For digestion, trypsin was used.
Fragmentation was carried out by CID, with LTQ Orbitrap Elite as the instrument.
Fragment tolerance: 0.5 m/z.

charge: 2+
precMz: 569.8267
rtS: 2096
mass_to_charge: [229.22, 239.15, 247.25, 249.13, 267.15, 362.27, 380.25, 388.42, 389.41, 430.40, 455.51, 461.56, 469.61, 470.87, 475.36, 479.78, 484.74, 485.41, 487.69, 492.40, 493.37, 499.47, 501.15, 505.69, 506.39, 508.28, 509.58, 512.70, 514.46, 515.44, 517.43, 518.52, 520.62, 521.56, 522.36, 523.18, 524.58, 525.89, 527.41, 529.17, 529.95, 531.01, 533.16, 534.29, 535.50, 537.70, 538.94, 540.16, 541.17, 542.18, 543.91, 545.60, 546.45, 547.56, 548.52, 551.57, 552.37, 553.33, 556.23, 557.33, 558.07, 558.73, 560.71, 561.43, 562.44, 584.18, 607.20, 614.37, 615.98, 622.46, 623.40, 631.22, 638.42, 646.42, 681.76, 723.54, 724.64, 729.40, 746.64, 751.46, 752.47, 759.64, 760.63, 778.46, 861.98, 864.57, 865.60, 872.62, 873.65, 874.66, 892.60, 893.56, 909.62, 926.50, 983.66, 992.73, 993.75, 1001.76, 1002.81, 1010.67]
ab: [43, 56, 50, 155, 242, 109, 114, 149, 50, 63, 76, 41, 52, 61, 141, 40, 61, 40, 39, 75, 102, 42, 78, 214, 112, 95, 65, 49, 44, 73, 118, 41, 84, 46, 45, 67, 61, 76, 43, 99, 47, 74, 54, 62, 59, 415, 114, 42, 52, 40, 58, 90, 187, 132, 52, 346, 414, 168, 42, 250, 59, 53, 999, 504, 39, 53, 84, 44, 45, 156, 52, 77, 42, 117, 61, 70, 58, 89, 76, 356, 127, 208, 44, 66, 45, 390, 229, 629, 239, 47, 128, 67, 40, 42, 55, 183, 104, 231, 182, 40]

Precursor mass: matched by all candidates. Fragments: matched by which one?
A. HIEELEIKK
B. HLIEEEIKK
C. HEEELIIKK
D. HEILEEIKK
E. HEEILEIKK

Candidate D: HEILEEIKK. b and y ions that find a matching peak: 11 for A, 11 for B, 10 for C, 15 for D and 11 for E.

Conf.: firm
Labelled peaks: 560.71 is prec-18^2+; 872.62 is y(7); 864.57 is b(7); 751.46 is b(6); 267.15 is b(2); 873.65 is y(7) isotope; 1001.76 is y(8); 865.60 is b(7) isotope; 759.64 is y(6); 992.73 is b(8); 1002.81 is y(8) isotope; 622.46 is b(5); 249.13 is b(2)-18; 388.42 is y(3); 475.36 is b(4)-18; 752.47 is b(6) isotope; 517.43 is y(4); 646.42 is y(5); 380.25 is b(3); 362.27 is b(3)-18; 993.75 is b(8) isotope; 493.37 is b(4); 239.15 is a(2); 983.66 is y(8)-18; 623.40 is b(5) isotope; 389.41 is y(3) isotope; 760.63 is y(6) isotope; 499.47 is y(4)-18; 518.52 is y(4) isotope